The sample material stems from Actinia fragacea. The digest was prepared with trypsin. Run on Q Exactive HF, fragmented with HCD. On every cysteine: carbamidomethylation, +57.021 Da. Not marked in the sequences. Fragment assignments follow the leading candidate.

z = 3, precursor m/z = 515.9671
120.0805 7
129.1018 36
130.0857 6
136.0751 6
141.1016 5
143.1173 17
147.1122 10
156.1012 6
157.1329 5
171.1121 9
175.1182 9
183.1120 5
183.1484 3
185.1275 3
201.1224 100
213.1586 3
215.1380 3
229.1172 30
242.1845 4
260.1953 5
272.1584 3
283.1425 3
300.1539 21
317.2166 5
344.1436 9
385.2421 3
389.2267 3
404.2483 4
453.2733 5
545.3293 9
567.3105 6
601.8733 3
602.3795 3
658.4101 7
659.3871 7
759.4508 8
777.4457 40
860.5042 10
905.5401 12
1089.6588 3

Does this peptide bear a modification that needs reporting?
Nope.

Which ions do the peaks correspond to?
147.1122: y1
260.1953: y2
404.2483: y4
567.3105: y5
777.4457: y7
389.2267: y7²⁺
905.5401: y8
453.2733: y8²⁺
1089.6588: y10
545.3293: y10²⁺
601.8733: y11²⁺
659.3871: y12²⁺
229.1172: b2
344.1436: b3
129.1018: y1-H2O
130.0857: y1-NH3
242.1845: y2-H2O
201.1224: a2
157.1329: int(IA-CO)
185.1275: int(IA)
300.1539: int(DIA)
136.0751: immonium Y
602.3795: y11²⁺ iso1

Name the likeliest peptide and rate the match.
* DIDIAIKPIYGSLK | 99%

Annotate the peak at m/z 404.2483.
The peak at m/z 404.2483 belongs to y4, i.e. the last 4 residues (GSLK), charge 1+.

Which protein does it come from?
Uncharacterized protein LOC116301511 (LOC116301511, A0A6P8II92, Actinia tenebrosa), residues 572 to 585.

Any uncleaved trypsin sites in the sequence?
No site was missed.

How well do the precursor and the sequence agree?
Error in ppm: -1.2 (calculated m/z 515.9677).